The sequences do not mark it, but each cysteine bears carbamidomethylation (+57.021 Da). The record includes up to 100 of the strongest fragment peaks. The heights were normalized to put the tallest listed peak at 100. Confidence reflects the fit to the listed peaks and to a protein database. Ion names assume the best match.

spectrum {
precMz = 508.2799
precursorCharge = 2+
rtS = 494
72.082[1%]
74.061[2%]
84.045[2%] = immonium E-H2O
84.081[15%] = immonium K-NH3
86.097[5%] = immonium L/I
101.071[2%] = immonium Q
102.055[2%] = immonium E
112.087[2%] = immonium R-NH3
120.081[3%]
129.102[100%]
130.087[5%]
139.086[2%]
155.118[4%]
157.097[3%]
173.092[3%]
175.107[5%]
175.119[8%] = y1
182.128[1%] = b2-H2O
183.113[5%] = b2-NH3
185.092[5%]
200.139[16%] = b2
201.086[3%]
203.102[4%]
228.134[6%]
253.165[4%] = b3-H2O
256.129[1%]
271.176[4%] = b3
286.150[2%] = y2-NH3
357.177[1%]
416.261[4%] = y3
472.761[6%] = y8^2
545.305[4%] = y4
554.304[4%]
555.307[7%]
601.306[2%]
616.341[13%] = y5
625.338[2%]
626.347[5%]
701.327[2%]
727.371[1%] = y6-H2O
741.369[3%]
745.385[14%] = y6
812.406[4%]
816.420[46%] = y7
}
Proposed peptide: AKAEAELQR (confidence 0.99)
Modified residues: none
Calculated mass: 1014.5458 Da
Precursor mass error: -0.6 ppm
Intensity explained: 47%
Source protein: Membrane protein (MXAN_5028, Q1D2E0)
Location: 51-59
Protein's organism: Myxococcus xanthus
Precursor neutral mass: 1014.545 Da

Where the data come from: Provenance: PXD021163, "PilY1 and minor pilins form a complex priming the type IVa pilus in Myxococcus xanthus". Sample from Myxococcus xanthus DK 1622. Sample conditions: strain: DK1622 derivative. enzyme=trypsin. Acquired on Q Exactive.